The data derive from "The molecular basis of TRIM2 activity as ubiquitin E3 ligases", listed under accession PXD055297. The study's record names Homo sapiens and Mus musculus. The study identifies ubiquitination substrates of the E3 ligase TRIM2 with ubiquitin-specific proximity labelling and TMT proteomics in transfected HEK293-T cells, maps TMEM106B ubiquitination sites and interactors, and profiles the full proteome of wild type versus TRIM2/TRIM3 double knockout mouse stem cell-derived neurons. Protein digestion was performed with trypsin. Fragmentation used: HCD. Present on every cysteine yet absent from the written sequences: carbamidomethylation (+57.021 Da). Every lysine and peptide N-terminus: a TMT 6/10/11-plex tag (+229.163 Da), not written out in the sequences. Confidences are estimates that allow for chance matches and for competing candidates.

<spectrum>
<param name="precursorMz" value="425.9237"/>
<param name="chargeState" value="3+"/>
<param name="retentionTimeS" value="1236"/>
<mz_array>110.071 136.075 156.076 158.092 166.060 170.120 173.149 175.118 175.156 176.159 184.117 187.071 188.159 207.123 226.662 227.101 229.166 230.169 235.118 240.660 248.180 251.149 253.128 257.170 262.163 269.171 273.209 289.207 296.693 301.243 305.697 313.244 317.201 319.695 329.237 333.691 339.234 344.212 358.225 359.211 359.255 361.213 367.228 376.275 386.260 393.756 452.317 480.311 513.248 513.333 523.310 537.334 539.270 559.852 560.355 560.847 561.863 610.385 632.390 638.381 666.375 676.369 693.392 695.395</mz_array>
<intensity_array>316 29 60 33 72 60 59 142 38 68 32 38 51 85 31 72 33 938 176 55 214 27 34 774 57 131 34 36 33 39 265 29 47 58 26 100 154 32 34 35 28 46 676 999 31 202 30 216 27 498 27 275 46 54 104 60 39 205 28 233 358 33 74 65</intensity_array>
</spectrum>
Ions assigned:
- 376.275: y1
- 513.333: y2
- 257.170: y2++
- 610.385: y3
- 305.697: y3++
- 367.228: b1
- 184.117: b1++
- 480.311: b2
- 240.660: b2++
- 537.334: b3
- 269.171: b3++
- 666.375: b4
- 333.691: b4++
- 361.213: y4-H2O++
- 339.234: a1
- 452.317: a2
- 638.381: precursor++
- 187.071: int GE
- 207.123: int PH-CO
- 227.101: int EP
- 235.118: int PH
- 110.071: immonium H
- 230.169: whole tag
Top hit: HLGEPHK (secure, 98%)